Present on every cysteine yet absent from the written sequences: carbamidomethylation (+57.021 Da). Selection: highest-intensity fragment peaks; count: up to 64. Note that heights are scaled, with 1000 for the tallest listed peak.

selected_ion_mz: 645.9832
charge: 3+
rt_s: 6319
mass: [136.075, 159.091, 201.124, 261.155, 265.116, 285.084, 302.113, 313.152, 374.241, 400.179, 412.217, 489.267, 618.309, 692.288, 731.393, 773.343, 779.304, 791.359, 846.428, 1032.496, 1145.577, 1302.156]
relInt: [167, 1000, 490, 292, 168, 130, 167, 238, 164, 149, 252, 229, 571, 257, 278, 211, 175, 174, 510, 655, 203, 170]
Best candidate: EYSPSQVIWDIEDINK
Confidence: very strong
Other candidates: none close
Calculated mass: 1934.9262 Da | Precursor error: +0.8 ppm | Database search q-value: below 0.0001 | Source protein: Immunity 70 family protein (P5633_05905, A0A0D1J0W7) | Taxon: Bacillus subtilis
Assigned peaks: immonium W = 159.091, y8 = 1032.496, y5 = 618.309, y7 = 846.428, y2 = 261.155, y6 = 731.393, b6 = 692.288, internal PSQV = 412.217, internal PSQ = 313.152, y4 = 489.267, b7-H2O = 773.343, y9 = 1145.577, b7 = 791.359, a2 = 265.116, immonium Y = 136.075, internal WD = 302.113, y3 = 374.241

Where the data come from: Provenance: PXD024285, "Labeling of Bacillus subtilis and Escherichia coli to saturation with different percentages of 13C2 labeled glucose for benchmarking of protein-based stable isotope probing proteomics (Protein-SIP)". Species in the dataset: Escherichia coli and Bacillus subtilis subsp. subtilis 6051-HGW. The sample: strain: ATCC 6051; material: cells; medium: Bacillus minimal medium with glucose; treatment: glucose-2-13C labeling; dose: 0% 13C2 glucose (natural abundance). Protein digestion was performed with trypsin. Which instrument and fragmentation? Q Exactive Plus and HCD.